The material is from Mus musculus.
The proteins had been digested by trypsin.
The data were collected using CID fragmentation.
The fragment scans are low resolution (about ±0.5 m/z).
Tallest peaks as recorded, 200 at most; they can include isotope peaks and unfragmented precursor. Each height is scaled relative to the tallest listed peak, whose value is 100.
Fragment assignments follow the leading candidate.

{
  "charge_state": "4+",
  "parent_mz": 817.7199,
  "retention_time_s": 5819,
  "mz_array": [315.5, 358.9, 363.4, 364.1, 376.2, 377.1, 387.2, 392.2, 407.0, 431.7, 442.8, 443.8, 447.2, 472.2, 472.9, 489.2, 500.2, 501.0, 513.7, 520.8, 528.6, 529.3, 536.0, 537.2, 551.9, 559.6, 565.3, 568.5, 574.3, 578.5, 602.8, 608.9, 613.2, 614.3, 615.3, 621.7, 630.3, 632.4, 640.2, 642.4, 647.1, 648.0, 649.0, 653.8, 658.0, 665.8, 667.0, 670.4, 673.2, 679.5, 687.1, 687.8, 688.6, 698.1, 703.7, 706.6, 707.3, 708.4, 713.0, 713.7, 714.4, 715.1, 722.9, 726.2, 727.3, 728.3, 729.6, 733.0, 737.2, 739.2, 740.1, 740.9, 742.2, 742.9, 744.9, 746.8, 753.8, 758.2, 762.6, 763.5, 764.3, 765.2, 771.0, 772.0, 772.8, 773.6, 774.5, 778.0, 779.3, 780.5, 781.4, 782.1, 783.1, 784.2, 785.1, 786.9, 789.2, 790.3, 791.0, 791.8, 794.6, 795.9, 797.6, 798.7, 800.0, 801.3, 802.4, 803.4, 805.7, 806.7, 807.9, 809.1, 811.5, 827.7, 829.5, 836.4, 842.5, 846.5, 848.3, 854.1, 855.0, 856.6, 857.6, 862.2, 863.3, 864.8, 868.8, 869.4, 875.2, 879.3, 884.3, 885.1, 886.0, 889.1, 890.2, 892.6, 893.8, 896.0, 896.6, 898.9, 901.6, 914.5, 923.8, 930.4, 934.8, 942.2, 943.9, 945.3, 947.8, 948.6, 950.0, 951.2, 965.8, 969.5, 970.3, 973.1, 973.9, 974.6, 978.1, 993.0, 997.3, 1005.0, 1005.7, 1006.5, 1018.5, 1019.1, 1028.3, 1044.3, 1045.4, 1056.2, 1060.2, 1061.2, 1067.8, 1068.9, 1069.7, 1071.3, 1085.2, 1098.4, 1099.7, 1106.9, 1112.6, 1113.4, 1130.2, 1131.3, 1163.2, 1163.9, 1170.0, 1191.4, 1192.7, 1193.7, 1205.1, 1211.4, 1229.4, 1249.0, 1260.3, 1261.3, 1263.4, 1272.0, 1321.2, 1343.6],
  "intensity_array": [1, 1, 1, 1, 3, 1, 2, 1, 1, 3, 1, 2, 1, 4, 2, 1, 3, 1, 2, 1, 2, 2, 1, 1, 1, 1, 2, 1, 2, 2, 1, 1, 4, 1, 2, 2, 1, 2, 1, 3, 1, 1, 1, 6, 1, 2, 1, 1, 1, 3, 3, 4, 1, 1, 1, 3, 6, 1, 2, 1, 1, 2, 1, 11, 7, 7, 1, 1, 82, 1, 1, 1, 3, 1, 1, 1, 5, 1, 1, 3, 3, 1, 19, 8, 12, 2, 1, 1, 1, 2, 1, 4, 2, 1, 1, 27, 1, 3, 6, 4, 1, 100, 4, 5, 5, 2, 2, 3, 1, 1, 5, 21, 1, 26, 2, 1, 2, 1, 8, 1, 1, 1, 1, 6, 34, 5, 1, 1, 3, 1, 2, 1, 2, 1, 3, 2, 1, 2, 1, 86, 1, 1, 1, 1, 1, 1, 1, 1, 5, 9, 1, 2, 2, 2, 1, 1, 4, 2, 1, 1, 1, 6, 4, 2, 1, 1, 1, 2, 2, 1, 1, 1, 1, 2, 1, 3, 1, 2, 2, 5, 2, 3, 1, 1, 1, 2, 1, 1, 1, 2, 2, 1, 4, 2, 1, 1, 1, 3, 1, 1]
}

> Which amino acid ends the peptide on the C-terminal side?
Lysine, written K.

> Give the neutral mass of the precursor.
The neutral mass is 3266.850 Da, from (m/z − 1.00728) × 4.

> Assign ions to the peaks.
795.9 [y20³⁺], 898.9 [y15²⁺], 737.2 [b12²⁺], 863.3 [y14²⁺], 827.7 [y13²⁺], 771.0 [y12²⁺], 772.8 [b13²⁺], 726.2 [b5], 727.3 [b5 M+1], 613.2 [b4], 376.2 [y1], 500.2 [b3], 1272.0 [y22²⁺], 377.1 [y1 M+1], 614.3 [b4 M+1], 501.0 [b3 M+1]

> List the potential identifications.
* (tmt)-AAQLIGTC(cam)SQNVAAIQEQVLGLGALRK(tmt), probability 99%